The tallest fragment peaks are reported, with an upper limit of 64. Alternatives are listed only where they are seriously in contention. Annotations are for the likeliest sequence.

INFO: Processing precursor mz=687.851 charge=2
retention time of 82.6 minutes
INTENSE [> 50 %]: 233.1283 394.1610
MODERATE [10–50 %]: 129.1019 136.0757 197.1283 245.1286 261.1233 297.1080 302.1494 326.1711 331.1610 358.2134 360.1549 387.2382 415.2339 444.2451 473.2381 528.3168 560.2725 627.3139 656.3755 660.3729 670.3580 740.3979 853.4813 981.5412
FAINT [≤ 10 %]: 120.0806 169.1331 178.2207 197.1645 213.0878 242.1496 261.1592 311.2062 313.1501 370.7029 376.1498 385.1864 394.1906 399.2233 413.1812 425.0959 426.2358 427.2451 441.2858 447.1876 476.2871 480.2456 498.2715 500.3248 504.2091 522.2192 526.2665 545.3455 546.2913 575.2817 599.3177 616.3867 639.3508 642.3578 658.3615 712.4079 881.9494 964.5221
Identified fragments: y(3) +DIM[Oxidation] 394.1610, y(4) +Q 522.2192, b(3) +GPF 302.1494, b(5) +PV 498.2715, b(6) +E 627.3139, b(7) +L 740.3979, b(8) +L 853.4813, b(9) +Q 981.5412, y(3)-18 376.1498, y(4)-18 504.2091, b(9)-17 964.5221, a(6) 599.3177, a(7) 712.4079, int(PVE) 326.1711, int(FPVE) 473.2381, Imm-F 120.0806
ID: GPFPVELLQDIM[Oxidation], near certain, 99%
Molecular formula: C63H99N13O19S
Theoretical neutral mass: 1373.6901 Da
Cleavages seen: 6 of 11
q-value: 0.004

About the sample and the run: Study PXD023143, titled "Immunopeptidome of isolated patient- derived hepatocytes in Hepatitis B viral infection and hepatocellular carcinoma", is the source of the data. In terms of species, the sample is from Homo sapiens. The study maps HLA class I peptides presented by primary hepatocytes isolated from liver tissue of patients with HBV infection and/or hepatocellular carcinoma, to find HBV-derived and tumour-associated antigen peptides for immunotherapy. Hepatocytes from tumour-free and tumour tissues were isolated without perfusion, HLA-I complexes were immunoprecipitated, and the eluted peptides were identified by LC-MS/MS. Sample conditions: extract: HLA-I bound peptides (immunoprecipitation). No enzymatic digestion preceded the measurement of these peptides. Acquisition: HCD on Orbitrap Fusion Lumos.